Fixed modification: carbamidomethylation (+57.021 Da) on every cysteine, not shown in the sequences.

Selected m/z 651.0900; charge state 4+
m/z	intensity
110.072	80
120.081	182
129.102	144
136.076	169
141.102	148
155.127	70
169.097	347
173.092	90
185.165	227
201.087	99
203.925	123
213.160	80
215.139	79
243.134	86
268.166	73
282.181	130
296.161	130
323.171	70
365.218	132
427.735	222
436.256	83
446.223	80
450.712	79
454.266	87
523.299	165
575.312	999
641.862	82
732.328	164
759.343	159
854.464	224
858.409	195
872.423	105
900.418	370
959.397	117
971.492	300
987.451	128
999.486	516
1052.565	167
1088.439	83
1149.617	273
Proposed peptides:
1. RGTEGSSGPAVPAITAPPTPPHPPGPR	very likely
Mods: none | Formula: C114H181N35O35 | Theoretical neutral mass: 2600.3459 Da | Share of listed intensity explained: 70% | Cleavages seen: 7 of 26 | Source protein: Pleckstrin homology-like domain family B member 3 (PHLDB3, Q6NSJ2) | Residues: 481-507 | Organism: Homo sapiens | Observed mass: 2600.331 Da | Order not shown by the fragments: R1-G8, P9-A10, P12-A16, P18-T19, P20-H22, P23-R27
Labelled peaks: 523.30 = y5, 854.46 = y8, 427.74 = y8++, 1052.57 = y10, 1149.62 = y11, 575.31 = y11++, 732.33 = b8, 900.42 = b10, 450.71 = b10++, 999.49 = b11, 872.42 = a10, 971.49 = a11, 141.10 = int(PA-CO), 169.10 = int(PA), 173.09 = int(TA), 215.14 = int(IT), 268.17 = int(PAV), 282.18 = int(PAI), 296.16 = int(PPT), 365.22 = int(PAVP), 436.26 = int(PAVPA), 454.27 = int(PAITA), 110.07 = H immonium

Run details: The specimen is from Homo sapiens. The sample: strain: HEK293; material: cells; method: SILAC labelling; fraction: 06. Digested with trypsin. The fragments were produced by HCD.